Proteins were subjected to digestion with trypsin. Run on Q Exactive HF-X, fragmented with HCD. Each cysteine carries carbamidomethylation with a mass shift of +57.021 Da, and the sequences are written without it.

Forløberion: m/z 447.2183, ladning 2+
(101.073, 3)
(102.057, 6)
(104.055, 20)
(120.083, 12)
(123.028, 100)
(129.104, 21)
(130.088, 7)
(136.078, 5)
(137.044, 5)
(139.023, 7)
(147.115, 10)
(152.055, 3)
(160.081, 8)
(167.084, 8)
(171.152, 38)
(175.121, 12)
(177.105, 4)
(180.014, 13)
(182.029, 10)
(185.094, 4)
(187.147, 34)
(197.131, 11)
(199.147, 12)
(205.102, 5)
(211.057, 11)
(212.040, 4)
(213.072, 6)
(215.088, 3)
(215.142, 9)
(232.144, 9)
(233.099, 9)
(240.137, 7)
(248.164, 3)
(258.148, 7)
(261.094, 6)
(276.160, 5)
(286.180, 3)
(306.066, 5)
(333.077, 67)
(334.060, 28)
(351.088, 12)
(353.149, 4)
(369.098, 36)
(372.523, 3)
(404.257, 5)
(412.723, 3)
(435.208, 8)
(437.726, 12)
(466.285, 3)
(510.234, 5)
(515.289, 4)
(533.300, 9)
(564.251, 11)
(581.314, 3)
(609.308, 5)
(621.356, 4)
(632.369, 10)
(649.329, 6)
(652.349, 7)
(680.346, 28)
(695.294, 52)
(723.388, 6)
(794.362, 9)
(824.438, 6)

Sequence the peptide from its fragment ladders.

A neutral mass of 892.422 Da follows from the precursor at m/z 447.2183 with charge 2+.

The y series goes from the C-terminus, and its starting value is water plus a proton (19.018):
y1 175.121: +156.103 = R
y3 435.208: +260.087 = possibly E + M (order not shown)
y4 564.251: +129.043 = E
y5 695.294: +131.043 = M
y6 794.362: +99.068 = V
The gap from the last y ion to the whole peptide (MH+) is 99.07, which corresponds to V

Sequence with mass gaps: VVME{260.087}R.

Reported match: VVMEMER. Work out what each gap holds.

260.087 = ME (calculated 260.083)
Total: 892.415 Da calculated, 892.422 Da from the precursor.

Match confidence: 90%
Peak identities: 175.121 = y1; 435.208 = y3; 564.251 = y4; 695.294 = y5; 794.362 = y6; 199.147 = b2; 171.152 = a2; 102.057 = E immonium; 104.055 = M immonium